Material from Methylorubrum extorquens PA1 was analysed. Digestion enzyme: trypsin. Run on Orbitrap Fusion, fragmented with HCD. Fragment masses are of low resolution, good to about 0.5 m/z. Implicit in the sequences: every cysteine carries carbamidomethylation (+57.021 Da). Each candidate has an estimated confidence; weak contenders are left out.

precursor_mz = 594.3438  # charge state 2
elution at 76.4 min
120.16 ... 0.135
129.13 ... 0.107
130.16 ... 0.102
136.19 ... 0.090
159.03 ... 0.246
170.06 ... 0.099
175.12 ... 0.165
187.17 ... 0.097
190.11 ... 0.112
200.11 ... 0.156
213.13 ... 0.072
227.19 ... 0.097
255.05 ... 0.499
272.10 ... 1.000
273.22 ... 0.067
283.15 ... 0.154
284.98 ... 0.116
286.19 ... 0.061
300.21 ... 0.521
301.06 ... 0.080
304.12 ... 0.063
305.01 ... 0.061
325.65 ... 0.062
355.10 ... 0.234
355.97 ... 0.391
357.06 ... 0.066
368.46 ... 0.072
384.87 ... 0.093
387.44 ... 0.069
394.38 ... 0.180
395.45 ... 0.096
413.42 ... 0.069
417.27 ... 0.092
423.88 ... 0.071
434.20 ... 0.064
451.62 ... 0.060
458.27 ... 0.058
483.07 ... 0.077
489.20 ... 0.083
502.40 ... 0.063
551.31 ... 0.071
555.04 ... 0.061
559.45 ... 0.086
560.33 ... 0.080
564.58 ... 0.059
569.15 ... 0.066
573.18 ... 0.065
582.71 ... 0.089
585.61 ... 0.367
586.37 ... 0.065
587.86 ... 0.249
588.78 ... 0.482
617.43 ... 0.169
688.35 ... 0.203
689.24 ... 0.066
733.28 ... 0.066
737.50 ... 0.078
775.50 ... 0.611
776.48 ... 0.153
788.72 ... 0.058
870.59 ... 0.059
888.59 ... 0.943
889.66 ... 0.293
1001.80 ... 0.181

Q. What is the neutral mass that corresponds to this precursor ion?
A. Take the m/z, subtract 1.00728, multiply what remains by 2, and you get 1186.673 Da.

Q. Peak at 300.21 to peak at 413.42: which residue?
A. Delta = 113.21; match: leucine or isoleucine (L/I) (residue mass 113.08).

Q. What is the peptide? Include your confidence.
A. WLLSATVLER
Posterior probability: 99%

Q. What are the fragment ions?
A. a2 272.10 | y8 888.59 | y7 775.50 | b2 300.21 | precursor-H2O++ 585.61 | y8 isotope 889.66 | y6 688.35 | y9 1001.80 | y5 617.43 | y1 175.12 | y7 isotope 776.48 | y3 417.27 | b3 413.42 | y6 isotope 689.24 | y2 304.12 | y8-H2O 870.59